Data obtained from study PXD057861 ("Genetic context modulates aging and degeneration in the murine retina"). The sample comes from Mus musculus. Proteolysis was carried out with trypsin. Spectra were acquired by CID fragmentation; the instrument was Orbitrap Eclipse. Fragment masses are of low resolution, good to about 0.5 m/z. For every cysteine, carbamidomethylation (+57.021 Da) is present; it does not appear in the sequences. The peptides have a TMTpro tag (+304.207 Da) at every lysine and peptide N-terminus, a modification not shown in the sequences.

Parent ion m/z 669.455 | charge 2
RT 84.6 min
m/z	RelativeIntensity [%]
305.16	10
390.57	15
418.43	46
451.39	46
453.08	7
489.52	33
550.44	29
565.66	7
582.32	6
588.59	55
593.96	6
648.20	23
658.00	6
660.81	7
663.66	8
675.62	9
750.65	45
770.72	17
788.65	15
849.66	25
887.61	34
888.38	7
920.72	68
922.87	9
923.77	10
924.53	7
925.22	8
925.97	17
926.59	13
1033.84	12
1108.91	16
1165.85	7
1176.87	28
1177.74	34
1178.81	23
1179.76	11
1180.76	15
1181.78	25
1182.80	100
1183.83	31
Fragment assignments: y1 +K at 451.39; y2 +V at 550.44; y3 +L at 663.66; y4 +S at 750.65; y5 +V at 849.66; y6 +A at 920.72; b1 +L at 418.43; b2 +A at 489.52; b3 +V at 588.59; b4 +S at 675.62; b5 +L at 788.65; b6 +V at 887.61; precursor-H2O^2 at 660.81
ID: LAVSLVK
Certainty: 0.90
Close rivals: nothing close
Theoretical neutral mass: 1336.8939 Da | Bonds covered: 6 of 6